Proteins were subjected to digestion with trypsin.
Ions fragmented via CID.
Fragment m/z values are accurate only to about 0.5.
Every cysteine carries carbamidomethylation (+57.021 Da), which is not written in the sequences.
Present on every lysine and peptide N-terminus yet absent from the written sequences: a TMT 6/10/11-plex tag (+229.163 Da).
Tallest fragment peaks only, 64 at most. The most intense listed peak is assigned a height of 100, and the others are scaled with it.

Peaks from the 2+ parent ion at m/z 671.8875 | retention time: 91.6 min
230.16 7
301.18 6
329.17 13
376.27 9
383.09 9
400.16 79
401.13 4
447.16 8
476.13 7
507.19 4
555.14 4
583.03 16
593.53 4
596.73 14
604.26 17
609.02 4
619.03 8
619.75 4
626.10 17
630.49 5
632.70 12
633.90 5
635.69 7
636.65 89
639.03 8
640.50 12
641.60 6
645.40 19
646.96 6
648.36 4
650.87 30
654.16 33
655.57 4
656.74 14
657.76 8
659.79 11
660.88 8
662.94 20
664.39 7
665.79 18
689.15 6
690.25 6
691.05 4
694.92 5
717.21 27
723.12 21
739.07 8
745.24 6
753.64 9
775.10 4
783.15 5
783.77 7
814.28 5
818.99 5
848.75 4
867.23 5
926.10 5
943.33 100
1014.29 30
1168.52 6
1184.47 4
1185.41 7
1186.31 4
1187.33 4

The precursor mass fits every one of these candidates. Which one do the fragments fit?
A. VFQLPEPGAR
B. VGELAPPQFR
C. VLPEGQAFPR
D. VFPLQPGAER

Candidate A, VFQLPEPGAR.

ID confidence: 99%
Marked peaks:
- 301.18: a1
- 329.17: b1
- 383.09: y4-NH3
- 400.16: y4
- 401.13: y4 13C
- 476.13: b2
- 604.26: b3
- 609.02: y6-NH3
- 626.10: y6
- 662.94: parent-H2O++
- 689.15: a4
- 717.21: b4
- 739.07: y7
- 814.28: b5
- 867.23: y8
- 943.33: b6
- 1014.29: y9
- 1168.52: b9